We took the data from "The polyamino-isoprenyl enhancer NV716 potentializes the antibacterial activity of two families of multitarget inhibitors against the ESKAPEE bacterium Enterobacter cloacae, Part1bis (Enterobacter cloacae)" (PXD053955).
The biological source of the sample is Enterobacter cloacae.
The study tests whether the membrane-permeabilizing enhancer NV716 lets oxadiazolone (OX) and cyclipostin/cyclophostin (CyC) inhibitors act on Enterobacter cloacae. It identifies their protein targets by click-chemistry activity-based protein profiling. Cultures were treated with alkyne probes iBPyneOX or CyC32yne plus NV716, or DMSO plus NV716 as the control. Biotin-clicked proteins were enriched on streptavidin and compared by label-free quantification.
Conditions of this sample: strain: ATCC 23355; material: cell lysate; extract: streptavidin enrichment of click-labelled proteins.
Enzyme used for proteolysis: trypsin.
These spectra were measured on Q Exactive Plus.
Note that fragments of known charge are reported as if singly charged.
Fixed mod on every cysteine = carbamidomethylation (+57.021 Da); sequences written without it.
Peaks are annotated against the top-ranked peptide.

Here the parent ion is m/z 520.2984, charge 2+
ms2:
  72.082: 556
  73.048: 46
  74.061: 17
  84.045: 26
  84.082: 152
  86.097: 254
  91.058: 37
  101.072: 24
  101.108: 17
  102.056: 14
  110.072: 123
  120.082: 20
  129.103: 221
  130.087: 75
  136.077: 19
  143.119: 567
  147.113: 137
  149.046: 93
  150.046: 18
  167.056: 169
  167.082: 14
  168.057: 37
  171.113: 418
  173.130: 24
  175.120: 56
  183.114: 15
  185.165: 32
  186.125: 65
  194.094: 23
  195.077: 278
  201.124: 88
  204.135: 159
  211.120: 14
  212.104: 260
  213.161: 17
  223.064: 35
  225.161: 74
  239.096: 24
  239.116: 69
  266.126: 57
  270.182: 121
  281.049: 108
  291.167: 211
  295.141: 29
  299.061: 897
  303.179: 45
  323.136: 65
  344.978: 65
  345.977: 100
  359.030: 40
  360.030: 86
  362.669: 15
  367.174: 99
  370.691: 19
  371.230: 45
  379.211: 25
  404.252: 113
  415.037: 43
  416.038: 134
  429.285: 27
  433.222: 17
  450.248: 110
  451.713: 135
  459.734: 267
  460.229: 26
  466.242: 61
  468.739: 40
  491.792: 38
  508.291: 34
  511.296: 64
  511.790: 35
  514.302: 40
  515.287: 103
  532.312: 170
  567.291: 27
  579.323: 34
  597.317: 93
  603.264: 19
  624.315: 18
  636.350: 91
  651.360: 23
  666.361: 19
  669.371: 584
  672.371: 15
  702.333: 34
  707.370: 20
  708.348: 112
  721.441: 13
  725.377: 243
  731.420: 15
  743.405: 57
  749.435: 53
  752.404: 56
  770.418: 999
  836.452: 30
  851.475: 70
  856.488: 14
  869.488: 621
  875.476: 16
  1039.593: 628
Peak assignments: 147.113 y1 +K | 204.135 y2 +G | 291.167 y3 +S | 404.252 y4 +L | 532.312 y5 +Q | 669.371 y6 +H | 770.418 y7 +T | 869.488 y8 +V | 491.792 y9^2 +L | 171.113 b2 +GL | 270.182 b3 +V | 371.230 b4 +T | 508.291 b5 +H | 636.350 b6 +Q | 749.435 b7 +L | 129.103 y1-18 | 130.087 y1-17 | 186.125 y2-18 | 514.302 y5-18 | 515.287 y5-17 | 651.360 y6-18 | 752.404 y7-18 | 851.475 y8-18 | 731.420 b7-18 | 875.476 b9-18 | 143.119 a2 | 721.441 a7 | 511.296 precursor-18^2 | 511.790 precursor-17^2 | 1039.593 precursor | 173.130 internal-VT-28 | 183.114 internal-VT-18 | 185.165 internal-LV-28 | 201.124 internal-VT | 211.120 internal-TH-28 | 213.161 internal-LV | 239.116 internal-TH | 266.126 internal-HQ | 367.174 internal-THQ | 379.211 internal-HQL | 466.242 internal-VTHQ | 72.082 imm V | 74.061 imm T | 84.045 imm Q-17 | 84.082 imm K-17 | 86.097 imm L/I | 101.072 imm Q | 101.108 imm K | 110.072 imm H
Ranked matches:
#1 GLVTHQLSGK	99%
Matched intensity: 64%
Taxon: Enterobacter cloacae